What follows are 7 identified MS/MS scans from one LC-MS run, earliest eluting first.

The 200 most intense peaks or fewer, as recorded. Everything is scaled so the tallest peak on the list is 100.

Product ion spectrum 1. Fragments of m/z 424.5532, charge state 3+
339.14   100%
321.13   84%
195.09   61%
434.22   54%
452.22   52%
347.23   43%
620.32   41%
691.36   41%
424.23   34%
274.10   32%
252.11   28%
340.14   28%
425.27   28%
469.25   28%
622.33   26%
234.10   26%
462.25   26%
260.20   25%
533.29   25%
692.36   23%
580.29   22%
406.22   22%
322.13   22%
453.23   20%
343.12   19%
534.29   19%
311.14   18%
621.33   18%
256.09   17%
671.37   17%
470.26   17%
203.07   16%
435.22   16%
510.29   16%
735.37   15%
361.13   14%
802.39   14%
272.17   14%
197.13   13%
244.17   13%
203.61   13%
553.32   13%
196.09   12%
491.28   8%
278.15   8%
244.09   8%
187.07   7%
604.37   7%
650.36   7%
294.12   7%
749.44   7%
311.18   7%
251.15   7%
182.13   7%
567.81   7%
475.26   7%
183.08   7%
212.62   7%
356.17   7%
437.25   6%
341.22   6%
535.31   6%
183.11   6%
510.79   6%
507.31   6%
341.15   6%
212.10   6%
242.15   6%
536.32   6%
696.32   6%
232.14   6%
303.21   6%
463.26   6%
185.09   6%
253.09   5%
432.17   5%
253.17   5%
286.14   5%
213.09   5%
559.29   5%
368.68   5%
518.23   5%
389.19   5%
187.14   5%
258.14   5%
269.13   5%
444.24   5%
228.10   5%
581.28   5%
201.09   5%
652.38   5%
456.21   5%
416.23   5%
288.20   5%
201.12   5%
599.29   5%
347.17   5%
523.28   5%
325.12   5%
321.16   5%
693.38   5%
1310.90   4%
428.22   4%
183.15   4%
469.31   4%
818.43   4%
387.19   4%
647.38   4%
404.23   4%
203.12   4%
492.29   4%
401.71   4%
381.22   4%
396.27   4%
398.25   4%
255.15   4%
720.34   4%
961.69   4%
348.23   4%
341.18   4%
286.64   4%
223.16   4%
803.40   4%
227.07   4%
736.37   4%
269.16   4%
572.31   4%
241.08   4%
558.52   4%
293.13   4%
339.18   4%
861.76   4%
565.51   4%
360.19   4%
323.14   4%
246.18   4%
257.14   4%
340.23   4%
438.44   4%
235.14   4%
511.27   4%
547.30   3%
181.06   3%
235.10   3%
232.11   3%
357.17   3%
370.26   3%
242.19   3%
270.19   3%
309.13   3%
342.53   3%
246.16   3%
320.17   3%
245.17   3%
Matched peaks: b4 339.14, b4-H2O 321.13, b2 195.09, b5-H2O 434.22, b5 452.22, y3 347.23, y6 620.32, y7 691.36, int. SAD 274.10, b3 252.11, b4 isotope 340.14, b3-H2O 234.10, y4 462.25, y2 260.20, y5 533.29, y7 isotope 692.36, b6 580.29, b4-H2O isotope 322.13, b5 isotope 453.23, y5 isotope 534.29, a4 311.14, y6 isotope 621.33, int. SAD-H2O 256.09, int. DS 203.07, b5-H2O isotope 435.22, int. SADS 361.13, y8-NH3 802.39, b2 isotope 196.09, int. AD 187.07, int. SI-H2O 183.11, b4 2nd isotope 341.15, int. IQ 242.15, y4 isotope 463.26, y5-H2O 2+ 258.14, y4-H2O 444.24, int. SI 201.12, b8-H2O 720.34, y3 isotope 348.23, y8-NH3 isotope 803.40, b4-H2O 2nd isotope 323.14, b3-H2O isotope 235.10, y2-H2O 242.19
Peptide call: HGGSIQASADSLK with an M+1 precursor (confidence 0.99)

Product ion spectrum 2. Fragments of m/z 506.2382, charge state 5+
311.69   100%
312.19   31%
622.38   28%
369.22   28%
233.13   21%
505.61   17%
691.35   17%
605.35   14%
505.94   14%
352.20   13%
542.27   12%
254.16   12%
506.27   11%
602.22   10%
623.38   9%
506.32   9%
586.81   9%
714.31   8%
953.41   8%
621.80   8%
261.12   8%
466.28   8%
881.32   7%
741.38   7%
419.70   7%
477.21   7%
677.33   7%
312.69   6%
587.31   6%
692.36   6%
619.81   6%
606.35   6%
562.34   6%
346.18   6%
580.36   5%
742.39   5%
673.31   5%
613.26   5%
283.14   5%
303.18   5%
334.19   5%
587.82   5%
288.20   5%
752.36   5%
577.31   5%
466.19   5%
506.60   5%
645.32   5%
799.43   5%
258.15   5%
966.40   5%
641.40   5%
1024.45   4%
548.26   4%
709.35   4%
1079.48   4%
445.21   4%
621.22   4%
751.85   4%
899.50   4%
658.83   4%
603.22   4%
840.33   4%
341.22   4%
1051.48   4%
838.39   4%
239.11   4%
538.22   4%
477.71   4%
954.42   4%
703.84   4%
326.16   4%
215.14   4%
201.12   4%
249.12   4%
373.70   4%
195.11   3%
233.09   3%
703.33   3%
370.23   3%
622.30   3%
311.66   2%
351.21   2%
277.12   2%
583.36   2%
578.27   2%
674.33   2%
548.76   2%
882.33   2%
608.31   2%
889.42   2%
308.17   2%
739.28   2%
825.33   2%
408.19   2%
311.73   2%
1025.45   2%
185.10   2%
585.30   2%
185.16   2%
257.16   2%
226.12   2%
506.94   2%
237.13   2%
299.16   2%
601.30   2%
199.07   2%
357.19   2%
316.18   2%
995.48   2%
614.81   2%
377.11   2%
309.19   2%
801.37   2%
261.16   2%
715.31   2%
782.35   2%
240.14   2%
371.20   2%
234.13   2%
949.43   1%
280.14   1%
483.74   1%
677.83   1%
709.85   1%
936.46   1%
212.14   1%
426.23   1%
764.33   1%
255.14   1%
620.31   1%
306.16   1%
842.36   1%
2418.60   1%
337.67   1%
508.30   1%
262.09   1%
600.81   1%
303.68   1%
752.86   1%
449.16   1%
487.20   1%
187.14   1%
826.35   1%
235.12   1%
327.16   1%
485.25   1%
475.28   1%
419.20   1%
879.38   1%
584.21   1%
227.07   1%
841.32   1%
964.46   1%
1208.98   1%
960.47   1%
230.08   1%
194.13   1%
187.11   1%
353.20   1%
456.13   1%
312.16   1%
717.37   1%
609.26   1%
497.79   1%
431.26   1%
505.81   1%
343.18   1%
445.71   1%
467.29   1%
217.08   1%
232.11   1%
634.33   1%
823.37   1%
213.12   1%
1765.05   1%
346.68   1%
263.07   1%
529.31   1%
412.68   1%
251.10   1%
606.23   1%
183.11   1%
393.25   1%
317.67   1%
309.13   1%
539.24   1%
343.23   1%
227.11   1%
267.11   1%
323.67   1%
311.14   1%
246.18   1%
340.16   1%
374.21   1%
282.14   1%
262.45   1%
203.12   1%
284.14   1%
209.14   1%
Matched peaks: y5 2+ 311.69, y5 2+ isotope 312.19, y5 622.38, y3 369.22, int. PY-CO 233.13, b7 691.35, y5-NH3 605.35, b3 352.20, y2-H2O 254.16, int. PQGGM[+15.9949]D 602.22, y5 isotope 623.38, b9 953.41, y10 2+ 621.80, int. PY 261.12, b8 2+ 419.70, b9 2+ 477.21, y5 2+ 2nd isotope 312.69, b7 isotope 692.36, y5-NH3 isotope 606.35, b7 2+ 346.18, int. PQG 283.14, y5-NH3 2+ 303.18, b3-H2O 334.19, y12 2+ isotope 752.36, b5 577.31, b10 1024.45, y9 2+ 548.26, y12 2+ 751.85, int. PQGGM[+15.9949]D isotope 603.22, b8 838.39, int. TH 239.11, b9 2+ isotope 477.71, b9 isotope 954.42, y11 2+ isotope 703.84, b2 215.14, int. FE-CO 249.12, int. PP 195.11, y11 2+ 703.33, y3 isotope 370.23, y10 2+ isotope 622.30, y3-H2O 351.21, int. FE 277.12, b7-NH3 674.33, y9 2+ isotope 548.76, b9-CH4SO 889.42, int. PYF 408.19, b10 isotope 1025.45, int. PQ 226.12, int. GGM[+15.9949]D 377.11, int. PY-CO isotope 234.13, y8 2+ 483.74, y7 2+ 426.23, y2-NH3 255.14, b7-NH3 2+ 337.67, y4-NH3 508.30, int. GGM[+15.9949] 262.09, y5-NH3 2+ isotope 303.68, y12 2+ 2nd isotope 752.86, a2 187.14, int. HP 235.12, int. DN 230.08, b3 isotope 353.20, b6 634.33, b7 2+ isotope 346.68, int. M[+15.9949]D 263.07, b6 2+ 317.67, int. PQGG 340.16, int. PQG isotope 284.14
Peptide call: ITHPQGGM[+15.9949]DAPYFEDNDPRPPR with an M+1 precursor (confidence 0.99)

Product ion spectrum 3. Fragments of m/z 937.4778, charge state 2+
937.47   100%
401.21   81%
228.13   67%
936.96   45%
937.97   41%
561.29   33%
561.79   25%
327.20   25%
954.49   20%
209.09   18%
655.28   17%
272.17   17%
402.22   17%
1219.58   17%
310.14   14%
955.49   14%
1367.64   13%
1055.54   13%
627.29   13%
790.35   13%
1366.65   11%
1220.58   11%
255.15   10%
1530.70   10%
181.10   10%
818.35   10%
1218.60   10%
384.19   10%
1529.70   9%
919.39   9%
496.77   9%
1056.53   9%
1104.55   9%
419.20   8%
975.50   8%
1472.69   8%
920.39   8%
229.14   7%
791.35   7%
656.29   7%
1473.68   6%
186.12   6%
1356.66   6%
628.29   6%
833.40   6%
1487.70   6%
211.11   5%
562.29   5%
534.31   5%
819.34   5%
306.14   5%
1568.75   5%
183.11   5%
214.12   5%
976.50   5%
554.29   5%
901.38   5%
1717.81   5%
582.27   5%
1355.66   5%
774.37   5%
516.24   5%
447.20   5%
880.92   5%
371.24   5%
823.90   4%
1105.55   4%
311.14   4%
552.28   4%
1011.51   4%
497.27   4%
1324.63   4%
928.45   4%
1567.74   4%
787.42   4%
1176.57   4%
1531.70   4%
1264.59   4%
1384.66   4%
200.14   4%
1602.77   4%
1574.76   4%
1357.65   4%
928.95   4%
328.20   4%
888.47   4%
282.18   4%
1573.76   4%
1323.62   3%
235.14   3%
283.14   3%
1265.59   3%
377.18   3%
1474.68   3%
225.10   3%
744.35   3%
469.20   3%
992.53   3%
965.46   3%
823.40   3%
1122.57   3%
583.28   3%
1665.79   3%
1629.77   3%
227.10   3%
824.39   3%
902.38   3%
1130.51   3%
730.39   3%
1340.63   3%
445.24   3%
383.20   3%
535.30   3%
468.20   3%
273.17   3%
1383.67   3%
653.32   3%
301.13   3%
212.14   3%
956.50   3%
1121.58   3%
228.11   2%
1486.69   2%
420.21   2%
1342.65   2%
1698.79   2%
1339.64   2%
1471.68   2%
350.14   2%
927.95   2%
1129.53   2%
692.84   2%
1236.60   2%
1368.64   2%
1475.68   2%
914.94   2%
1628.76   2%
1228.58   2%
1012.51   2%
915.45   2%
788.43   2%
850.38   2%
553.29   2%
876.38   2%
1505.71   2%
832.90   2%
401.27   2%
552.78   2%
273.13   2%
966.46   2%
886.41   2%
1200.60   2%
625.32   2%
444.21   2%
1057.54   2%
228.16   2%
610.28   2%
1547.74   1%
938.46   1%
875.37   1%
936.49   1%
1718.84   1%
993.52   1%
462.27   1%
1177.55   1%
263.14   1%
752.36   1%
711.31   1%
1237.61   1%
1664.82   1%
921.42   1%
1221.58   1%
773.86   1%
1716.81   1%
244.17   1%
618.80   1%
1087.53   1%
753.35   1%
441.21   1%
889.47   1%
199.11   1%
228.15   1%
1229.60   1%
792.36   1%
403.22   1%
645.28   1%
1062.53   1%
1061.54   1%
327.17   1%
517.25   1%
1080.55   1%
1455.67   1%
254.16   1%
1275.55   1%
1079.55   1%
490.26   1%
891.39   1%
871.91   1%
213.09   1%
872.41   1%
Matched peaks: precursor 2+ isotope 937.47, b2 228.13, precursor 2+ 936.96, precursor 2+ 2nd isotope 937.97, y10 2+ 561.29, y10 2+ isotope 561.79, b3 327.20, y2 272.17, y11-NH3 1219.58, y12-NH3 1366.65, y11-NH3 isotope 1220.58, y2-NH3 255.15, y13-NH3 isotope 1530.70, y11-H2O 1218.60, y13-NH3 1529.70, y9 2+ 496.77, y10-NH3 1104.55, y9-NH3 975.50, b2 isotope 229.14, b2-NH3 211.11, y10 2+ 2nd isotope 562.29, y4 534.31, y9-NH3 isotope 976.50, y13 2+ isotope 774.37, y3 371.24, y14 2+ isotope 823.90, y10-NH3 isotope 1105.55, y10-H2O 2+ 552.28, y9 2+ isotope 497.27, precursor-NH3 2+ 928.45, y7-NH3 787.42, y13-NH3 2nd isotope 1531.70, y12 isotope 1384.66, a2 200.14, precursor-NH3 2+ isotope 928.95, b3 isotope 328.20, y8-NH3 888.47, int. NVY 377.18, y9 992.53, y14 2+ 823.40, y14-NH3 isotope 1629.77, y6-NH3 730.39, y2 isotope 273.17, y12 1383.67, y10 1121.58, b12 1339.64, precursor-H2O 2+ 927.95, y11 1236.60, y14-NH3 1628.76, y7-NH3 isotope 788.43, y10-H2O 2+ 2nd isotope 553.29, y10-H2O 2+ isotope 552.78, precursor 2+ 3rd isotope 938.46, a4 462.27, b6 752.36, y11 isotope 1237.61, y11-NH3 2nd isotope 1221.58, y13 2+ 773.86, y11 2+ 618.80, y8-NH3 isotope 889.47, y2-H2O 254.16, b4 490.26, y15-NH3 2+ 871.91, y15-NH3 2+ isotope 872.41
Peptide call: INVYFDESTGGRYVPR with an M+1 precursor (confidence 0.90)

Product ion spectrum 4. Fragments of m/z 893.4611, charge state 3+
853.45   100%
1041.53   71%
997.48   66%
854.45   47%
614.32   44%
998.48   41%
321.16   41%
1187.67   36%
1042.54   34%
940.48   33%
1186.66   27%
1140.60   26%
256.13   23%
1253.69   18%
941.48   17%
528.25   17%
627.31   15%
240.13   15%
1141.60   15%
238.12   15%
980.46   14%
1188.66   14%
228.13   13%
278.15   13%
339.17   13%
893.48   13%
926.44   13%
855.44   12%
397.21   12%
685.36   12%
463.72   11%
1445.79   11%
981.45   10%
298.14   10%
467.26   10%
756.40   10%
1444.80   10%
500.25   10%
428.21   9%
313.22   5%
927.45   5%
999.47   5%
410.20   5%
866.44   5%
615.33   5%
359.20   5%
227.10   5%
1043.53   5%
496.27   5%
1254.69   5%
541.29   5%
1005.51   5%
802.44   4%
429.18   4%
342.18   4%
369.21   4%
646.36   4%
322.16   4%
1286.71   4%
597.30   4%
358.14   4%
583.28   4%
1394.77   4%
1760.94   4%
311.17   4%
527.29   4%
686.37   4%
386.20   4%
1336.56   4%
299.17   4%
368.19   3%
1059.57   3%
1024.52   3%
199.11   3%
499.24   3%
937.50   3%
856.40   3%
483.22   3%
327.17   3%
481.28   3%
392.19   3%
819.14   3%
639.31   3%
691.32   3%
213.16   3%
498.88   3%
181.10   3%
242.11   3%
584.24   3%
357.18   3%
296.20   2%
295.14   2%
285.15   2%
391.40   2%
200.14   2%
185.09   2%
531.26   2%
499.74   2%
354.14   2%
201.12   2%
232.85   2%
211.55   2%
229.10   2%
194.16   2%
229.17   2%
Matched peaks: y9 853.45, y11 1041.53, b11 997.48, y9 isotope 854.45, y6 614.32, b11 isotope 998.48, y11 isotope 1042.54, y10 940.48, y12 1140.60, int. PAS 256.13, y13 1253.69, y10 isotope 941.48, b5 528.25, b6 627.31, int. AAP 240.13, y12 isotope 1141.60, int. PAS-H2O 238.12, b11-NH3 980.46, b10 926.44, int. PEAV 397.21, y7 685.36, b11-NH3 isotope 981.45, int. PEA 298.14, y8 756.40, y5-NH3 500.25, int. PASTA 428.21, b10 isotope 927.45, b11 2nd isotope 999.47, y6 isotope 615.33, y3 359.20, int. PE 227.10, y13 isotope 1254.69, int. PASTAL 541.29, b4 429.18, y3-NH3 342.18, y6-NH3 597.30, b3 358.14, int. AAPA 311.17, y7 isotope 686.37, int. PE-CO 199.11, int. APAS 327.17, int. LV 213.16, int. PAST 357.18, int. SP 185.09, int. VT 201.12, b2 229.10
Peptide call: MPEAVVGGNAAPASTALVTSPAAPASPSR with an M+1 precursor (confidence 0.99)

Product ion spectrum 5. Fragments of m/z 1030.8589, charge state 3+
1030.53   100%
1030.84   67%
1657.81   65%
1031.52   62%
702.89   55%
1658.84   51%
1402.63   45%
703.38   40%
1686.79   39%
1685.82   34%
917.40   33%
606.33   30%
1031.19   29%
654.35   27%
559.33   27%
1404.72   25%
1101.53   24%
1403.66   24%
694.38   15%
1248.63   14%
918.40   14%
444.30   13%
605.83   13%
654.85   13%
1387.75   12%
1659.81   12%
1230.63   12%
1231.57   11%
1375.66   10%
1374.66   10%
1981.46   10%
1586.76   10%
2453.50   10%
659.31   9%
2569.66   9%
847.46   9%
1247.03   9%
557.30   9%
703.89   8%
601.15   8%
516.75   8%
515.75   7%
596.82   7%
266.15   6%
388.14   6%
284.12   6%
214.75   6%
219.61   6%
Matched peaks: precursor 3+ 1030.53, a15 1657.81, y12 2+ 702.89, b12 1402.63, y12 2+ isotope 703.38, b15 1685.82, b7 917.40, y10 2+ isotope 606.33, y11 2+ 654.35, y4 559.33, b9 1101.53, y12-NH3 2+ 694.38, b7 isotope 918.40, y3 444.30, y10 2+ 605.83, y11 2+ isotope 654.85, y12-NH3 1387.75, a12 isotope 1375.66, a12 1374.66, b14 1586.76, b5 659.31, y9 2+ 557.30, b8 2+ 515.75, y10-H2O 2+ 596.82, int. EEE 388.14
Peptide call: RIMEEEELAETAPSVPPPPQTIDDLRR with an M+1 precursor (confidence 0.90)

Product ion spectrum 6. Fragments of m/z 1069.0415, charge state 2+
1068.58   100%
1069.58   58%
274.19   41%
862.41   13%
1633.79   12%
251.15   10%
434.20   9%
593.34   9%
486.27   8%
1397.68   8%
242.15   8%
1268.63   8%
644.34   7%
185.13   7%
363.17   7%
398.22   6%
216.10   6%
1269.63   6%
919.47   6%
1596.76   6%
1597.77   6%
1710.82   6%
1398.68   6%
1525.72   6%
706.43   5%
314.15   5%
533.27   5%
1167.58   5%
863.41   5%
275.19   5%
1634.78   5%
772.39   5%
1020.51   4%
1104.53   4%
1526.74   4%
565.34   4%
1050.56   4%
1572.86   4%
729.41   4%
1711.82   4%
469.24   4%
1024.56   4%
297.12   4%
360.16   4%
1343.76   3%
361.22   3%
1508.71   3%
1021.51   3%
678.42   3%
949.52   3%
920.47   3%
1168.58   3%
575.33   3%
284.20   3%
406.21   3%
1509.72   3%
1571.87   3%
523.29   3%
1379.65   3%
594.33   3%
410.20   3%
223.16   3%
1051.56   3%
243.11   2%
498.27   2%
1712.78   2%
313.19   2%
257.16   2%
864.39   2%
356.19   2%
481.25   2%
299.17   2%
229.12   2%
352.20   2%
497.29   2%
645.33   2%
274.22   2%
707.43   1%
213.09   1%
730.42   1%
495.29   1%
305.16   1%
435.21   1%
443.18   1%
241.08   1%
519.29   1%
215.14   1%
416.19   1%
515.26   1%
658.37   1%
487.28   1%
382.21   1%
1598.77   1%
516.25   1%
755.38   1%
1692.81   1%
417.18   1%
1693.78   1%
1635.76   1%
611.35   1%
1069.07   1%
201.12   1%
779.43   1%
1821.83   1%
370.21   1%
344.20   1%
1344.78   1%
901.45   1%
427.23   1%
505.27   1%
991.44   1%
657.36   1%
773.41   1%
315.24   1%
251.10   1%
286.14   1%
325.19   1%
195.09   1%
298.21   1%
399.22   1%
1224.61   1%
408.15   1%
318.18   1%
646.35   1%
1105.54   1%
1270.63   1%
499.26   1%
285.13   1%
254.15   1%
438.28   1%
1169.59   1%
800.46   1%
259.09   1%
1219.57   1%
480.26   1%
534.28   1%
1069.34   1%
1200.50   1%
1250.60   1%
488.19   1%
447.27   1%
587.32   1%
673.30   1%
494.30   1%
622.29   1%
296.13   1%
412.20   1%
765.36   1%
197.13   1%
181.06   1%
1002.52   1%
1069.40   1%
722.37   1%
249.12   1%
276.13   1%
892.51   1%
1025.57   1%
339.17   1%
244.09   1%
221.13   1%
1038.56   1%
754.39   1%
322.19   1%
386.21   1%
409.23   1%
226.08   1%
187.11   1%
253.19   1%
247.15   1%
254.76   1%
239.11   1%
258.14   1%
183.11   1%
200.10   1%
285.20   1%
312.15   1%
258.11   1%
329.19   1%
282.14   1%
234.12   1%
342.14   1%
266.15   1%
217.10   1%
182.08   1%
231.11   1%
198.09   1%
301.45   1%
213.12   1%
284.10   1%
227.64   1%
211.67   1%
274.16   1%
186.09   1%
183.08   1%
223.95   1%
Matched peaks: y2 274.19, b15-NH3 1633.79, int. TFQG 434.20, b6-H2O 593.34, y4 486.27, y12 1397.68, int. LQ 242.15, y11 1268.63, y6 644.34, b2 185.13, y11 isotope 1269.63, y8 919.47, y14 1596.76, y14 isotope 1597.77, y15 1710.82, y12 isotope 1398.68, y13 1525.72, int. QNA 314.15, y10 1167.58, y2 isotope 275.19, b15-NH3 isotope 1634.78, y7 772.39, y9 1020.51, y15 isotope 1711.82, y4-NH3 469.24, y13-NH3 1508.71, y9 isotope 1021.51, y8 isotope 920.47, y10 isotope 1168.58, y13-NH3 isotope 1509.72, b5-NH3 523.29, y12-H2O 1379.65, b6-NH3 594.33, int. QN 243.11, int. ALQ 313.19, y2-NH3 257.16, int. LQN 356.19, y6 isotope 645.33, int. PD 213.09, int. TFQG isotope 435.21, y14 2nd isotope 1598.77, y15-H2O 1692.81, y15-NH3 1693.78, b6 611.35, y16-NH3 1821.83, y8-H2O 901.45, b3 298.21, y11 2nd isotope 1270.63, y10 2nd isotope 1169.59, y11-H2O 1250.60, y5 587.32, int. TF 249.12, int. FQ 276.13, int. TF-CO 221.13, y7-H2O 754.39, int. AQ 200.10, int. PDV 312.15, int. QE 258.11, int. TF-H2O 231.11, int. NA 186.09
Peptide call: LALQNAQETFTFQGTPDVR with an M+1 precursor (confidence 0.99)

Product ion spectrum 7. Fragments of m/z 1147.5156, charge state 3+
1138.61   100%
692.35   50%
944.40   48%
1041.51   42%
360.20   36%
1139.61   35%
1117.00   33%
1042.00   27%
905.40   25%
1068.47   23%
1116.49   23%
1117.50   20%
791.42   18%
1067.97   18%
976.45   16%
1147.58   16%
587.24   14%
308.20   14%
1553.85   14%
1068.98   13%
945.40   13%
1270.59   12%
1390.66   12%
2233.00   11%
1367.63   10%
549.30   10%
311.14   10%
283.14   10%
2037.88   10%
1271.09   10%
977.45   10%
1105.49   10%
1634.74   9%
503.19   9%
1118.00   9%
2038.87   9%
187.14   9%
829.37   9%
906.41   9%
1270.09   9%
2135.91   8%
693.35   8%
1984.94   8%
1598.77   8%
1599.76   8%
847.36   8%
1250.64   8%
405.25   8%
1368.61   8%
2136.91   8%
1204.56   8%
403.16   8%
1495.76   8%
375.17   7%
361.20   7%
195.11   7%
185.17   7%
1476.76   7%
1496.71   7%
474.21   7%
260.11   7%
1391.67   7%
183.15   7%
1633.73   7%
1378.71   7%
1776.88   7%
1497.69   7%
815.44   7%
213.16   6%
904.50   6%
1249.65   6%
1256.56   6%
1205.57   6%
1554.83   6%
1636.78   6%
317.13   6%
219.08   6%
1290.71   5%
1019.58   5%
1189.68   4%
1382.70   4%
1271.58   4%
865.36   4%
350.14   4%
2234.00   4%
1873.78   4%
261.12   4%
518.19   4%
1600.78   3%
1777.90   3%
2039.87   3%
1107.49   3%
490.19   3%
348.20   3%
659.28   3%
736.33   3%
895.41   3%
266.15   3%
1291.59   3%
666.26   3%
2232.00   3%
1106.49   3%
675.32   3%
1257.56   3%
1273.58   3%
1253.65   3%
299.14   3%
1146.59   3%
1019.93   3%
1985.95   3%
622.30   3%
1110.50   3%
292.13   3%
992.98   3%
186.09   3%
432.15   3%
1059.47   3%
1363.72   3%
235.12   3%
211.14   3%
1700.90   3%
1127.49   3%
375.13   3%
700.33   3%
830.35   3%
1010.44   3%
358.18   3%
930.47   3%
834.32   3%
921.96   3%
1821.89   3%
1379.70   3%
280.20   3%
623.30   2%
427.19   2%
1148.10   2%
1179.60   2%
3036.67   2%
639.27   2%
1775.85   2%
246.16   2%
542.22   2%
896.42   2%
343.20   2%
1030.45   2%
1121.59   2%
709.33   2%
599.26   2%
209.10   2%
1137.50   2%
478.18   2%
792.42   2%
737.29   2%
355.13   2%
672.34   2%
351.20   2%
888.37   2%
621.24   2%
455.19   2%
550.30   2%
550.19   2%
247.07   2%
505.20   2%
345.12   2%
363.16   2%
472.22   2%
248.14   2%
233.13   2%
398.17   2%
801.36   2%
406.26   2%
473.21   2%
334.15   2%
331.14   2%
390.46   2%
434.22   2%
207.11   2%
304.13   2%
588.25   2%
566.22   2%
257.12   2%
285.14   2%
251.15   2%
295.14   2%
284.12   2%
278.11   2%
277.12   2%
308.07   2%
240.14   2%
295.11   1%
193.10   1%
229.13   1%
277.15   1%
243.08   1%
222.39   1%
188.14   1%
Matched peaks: y3 360.20, y19 2+ isotope 1117.00, y8 905.40, y18 2+ isotope 1068.47, y19 2+ 1116.49, y19 2+ 2nd isotope 1117.50, y18 2+ 1067.97, y9 976.45, int. PPL 308.20, y18 2+ 2nd isotope 1068.98, y22 2+ isotope 1270.59, y19 isotope 2233.00, y12 1367.63, y17 2037.88, y22 2+ 2nd isotope 1271.09, y9 isotope 977.45, y10 1105.49, y14 isotope 1634.74, b5 503.19, y19 2+ 3rd isotope 1118.00, y17 isotope 2038.87, y8 isotope 906.41, y22 2+ 1270.09, int. PPLP 405.25, y11 1204.56, y3 isotope 361.20, y14 1633.73, y11 isotope 1205.57, int. MQG 317.13, a2 219.08, y19 2nd isotope 2234.00, y17 2nd isotope 2039.87, y19-H2O 2+ 1107.49, int. PPPC[+57.0215]FH 736.33, int. APP 266.15, b6 666.26, y19 2232.00, y10 isotope 1106.49, y5 622.30, int. GAY 292.13, b4 432.15, y18-NH3 2+ 1059.47, b3 375.13, y17-H2O 2+ 1010.44, int. PC[+57.0215]FHEY 834.32, y5 isotope 623.30, int. PPC[+57.0215]FH 639.27, int. PC[+57.0215]FH 542.22, int. PPPC[+57.0215]F 599.26, b2 247.07, int. AYY 398.17, int. PPLP isotope 406.26, int. PGE 284.12
Peptide call: DMQGAYYAPPLPPPC[+57.0215]FHEYVEAPGEFDGQR with an M+2 precursor (confidence 0.99)

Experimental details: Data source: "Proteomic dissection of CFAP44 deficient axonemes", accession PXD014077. The analysed material came from Leishmania mexicana MHOM/GT/2001/U1103. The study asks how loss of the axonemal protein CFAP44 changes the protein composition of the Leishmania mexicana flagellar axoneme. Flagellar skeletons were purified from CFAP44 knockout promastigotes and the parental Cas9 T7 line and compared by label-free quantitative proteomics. Recorded for this sample: strain: MHOM/GT/2001/U1103 Cas9 T7; material: flagellar skeletons (axonemes) of promastigotes; genotype: parental (Cas9 T7); extract: detergent- and salt-insoluble flagellar skeleton fraction. Digest: trypsin. Setup: Q Exactive, HCD.